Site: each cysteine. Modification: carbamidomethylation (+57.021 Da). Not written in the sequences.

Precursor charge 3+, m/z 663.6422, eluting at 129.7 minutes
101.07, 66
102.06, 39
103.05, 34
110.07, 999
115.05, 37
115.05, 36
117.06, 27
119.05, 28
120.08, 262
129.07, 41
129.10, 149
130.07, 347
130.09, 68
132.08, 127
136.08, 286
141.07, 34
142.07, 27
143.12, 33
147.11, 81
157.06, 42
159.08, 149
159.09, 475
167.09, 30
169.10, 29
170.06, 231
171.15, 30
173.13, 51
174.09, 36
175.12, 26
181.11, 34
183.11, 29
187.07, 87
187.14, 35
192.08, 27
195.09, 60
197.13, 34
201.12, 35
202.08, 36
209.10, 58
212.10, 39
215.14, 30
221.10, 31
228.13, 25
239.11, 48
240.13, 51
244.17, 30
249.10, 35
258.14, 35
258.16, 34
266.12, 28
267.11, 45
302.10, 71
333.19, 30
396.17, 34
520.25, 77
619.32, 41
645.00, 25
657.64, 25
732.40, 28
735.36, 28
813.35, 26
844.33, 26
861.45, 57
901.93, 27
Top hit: DADFAHGVISETHEFWK
Probability: 90%
Calculated mass: 1987.9064 Da
Error: -0.8 ppm
From protein: inorganic diphosphatase (bma-pyp-1, A0A0H5S079)
Protein positions: 269-285
Protein's organism: Brugia malayi
Neutral mass: 1987.905 Da
Fragment annotation: {"102.06": "Imm-E", "110.07": "Imm-H", "120.08": "Imm-F", "129.10": "y1-18", "130.09": "y1-17", "147.11": "y1", "159.08": "a2", "159.09": "Imm-W", "167.09": "HG-28 internal", "173.13": "IS-28 internal", "181.11": "AH-28 internal", "183.11": "IS-18 internal", "187.07": "b2", "195.09": "HG internal", "201.12": "IS internal", "209.10": "AH internal", "221.10": "TH-18 internal", "239.11": "TH internal", "249.10": "HE-18 internal", "266.12": "AHG internal", "267.11": "HE internal", "302.10": "b3", "333.19": "y2", "657.64": "precursor-18(3+)", "735.36": "y12(2+)", "813.35": "b8", "901.93": "y15(2+)"}

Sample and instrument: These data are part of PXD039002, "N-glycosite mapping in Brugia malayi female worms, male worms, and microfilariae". Organism: Brugia malayi. Sample details: material: microfilariae; time: microfilariae; treatment: PNGase F deglycosylation in 18O water; extract: total tryptic peptides (no enrichment). The proteins underwent trypsin digestion. Acquired on Q Exactive with HCD.